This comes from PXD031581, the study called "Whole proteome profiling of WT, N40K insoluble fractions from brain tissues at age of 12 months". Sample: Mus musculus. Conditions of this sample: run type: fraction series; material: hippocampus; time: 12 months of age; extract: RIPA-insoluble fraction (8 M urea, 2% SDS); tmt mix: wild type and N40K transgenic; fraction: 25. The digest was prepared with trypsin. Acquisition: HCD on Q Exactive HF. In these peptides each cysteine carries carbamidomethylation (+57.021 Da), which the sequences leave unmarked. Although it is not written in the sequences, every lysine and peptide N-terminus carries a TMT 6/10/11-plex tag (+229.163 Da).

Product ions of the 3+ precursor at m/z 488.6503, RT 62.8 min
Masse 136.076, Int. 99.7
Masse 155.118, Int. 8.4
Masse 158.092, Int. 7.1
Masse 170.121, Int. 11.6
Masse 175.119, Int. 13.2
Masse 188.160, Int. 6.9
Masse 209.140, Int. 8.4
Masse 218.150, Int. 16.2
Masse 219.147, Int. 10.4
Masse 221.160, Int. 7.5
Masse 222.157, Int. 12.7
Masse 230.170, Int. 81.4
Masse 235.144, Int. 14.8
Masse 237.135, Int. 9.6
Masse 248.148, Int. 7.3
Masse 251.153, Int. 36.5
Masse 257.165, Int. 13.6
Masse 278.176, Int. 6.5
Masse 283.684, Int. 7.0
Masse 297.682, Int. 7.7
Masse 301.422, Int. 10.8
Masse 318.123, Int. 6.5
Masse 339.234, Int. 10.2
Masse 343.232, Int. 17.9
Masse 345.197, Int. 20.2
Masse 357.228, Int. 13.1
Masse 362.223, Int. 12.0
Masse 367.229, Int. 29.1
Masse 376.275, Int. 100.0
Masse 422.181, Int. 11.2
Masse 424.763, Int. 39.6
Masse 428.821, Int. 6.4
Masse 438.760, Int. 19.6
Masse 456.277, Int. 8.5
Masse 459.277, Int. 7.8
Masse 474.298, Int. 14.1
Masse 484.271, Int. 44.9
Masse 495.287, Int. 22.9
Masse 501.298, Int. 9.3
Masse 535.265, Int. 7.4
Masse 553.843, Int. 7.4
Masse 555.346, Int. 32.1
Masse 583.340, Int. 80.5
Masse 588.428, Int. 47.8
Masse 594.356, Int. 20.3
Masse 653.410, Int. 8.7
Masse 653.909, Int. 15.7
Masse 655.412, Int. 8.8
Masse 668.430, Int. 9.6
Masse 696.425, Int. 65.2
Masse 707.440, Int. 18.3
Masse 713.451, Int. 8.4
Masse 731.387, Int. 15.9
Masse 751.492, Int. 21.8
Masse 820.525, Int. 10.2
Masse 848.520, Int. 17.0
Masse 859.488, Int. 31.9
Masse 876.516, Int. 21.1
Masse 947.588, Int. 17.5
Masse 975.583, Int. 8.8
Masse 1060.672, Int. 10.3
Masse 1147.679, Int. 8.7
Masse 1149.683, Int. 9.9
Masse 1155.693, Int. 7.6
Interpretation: DRVLYVLK
How sure: 99%
Lower-ranked matches: -
Modified residues: only the fixed ones | Chemical formula: C63[13C]8H120N14[15N]2O16 | Theoretical neutral mass: 1462.9277 Da | Precursor error: +0.9 ppm | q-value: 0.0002 | Source protein: Acyl carrier protein, mitochondrial (Ndufab1, Q9CR21) | Residues: 81-88 | Organism: Mus musculus | Precursor neutral mass: 1462.929 Da | Residues the ladder does not order: V3-L4
Annotation: y1 376.28, y3 588.43, y4 751.49, b1 345.20, b2 501.30, b2++ 251.15, b4 713.45, b4++ 357.23, b5 876.52, b5++ 438.76, b6 975.58, b2-NH3 484.27, b3-NH3 583.34, b4-NH3 696.43, b5-NH3 859.49, a5 848.52, a6 947.59, imm(Y) 136.08, cleaved tag 230.17